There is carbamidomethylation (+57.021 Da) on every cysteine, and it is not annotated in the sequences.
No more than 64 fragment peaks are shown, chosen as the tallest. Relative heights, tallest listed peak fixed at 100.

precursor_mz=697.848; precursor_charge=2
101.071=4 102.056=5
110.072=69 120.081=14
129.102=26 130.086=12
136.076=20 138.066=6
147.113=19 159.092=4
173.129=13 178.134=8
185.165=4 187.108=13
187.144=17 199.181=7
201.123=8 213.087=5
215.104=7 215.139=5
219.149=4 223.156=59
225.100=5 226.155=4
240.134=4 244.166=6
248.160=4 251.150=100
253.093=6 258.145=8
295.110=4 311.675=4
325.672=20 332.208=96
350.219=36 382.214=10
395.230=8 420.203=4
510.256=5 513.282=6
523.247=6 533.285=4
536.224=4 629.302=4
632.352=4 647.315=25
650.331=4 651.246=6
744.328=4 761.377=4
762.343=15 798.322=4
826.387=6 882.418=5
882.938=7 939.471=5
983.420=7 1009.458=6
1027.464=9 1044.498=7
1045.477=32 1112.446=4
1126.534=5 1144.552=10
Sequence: HLVPWN(+0.98)HDFTK
Posterior probability: 0.99
Also possible: none
Modifications: deamidation on N6; Intensity explained: 68%; From protein: Carbamoyl-phosphate synthase [ammonia], mitochondrial (CPS1, P31327); Protein's organism: Homo sapiens; Measured neutral mass: 1393.681 Da
Interpreted peaks:
| m/z | ion |
|---|---|
| 147.11 | y_1 |
| 248.16 | y_2 |
| 395.23 | y_3 |
| 510.26 | y_4 |
| 647.32 | y_5 |
| 762.34 | y_6 |
| 1045.48 | y_8 |
| 1144.55 | y_9 |
| 251.15 | b_2 |
| 350.22 | b_3 |
| 129.10 | y_1-H2O |
| 130.09 | y_1-NH3 |
| 629.30 | y_5-H2O |
| 744.33 | y_6-H2O |
| 1027.46 | y_8-H2O |
| 1126.53 | y_9-H2O |
| 332.21 | b_3-H2O |
| 223.16 | a_2 |
| 225.10 | N(+0.98)H-CO internal |
| 253.09 | N(+0.98)H internal |
| 536.22 | PWN(+0.98)H internal |
| 798.32 | PWN(+0.98)HDF internal |
| 110.07 | imm(H) |
| 120.08 | imm(F) |
| 159.09 | imm(W) |

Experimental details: Biological source: Homo sapiens. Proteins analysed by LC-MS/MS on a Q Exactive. Conditions of this sample: method: Q Exactive, LC-MS/MS. The experiment used HCD for fragmentation.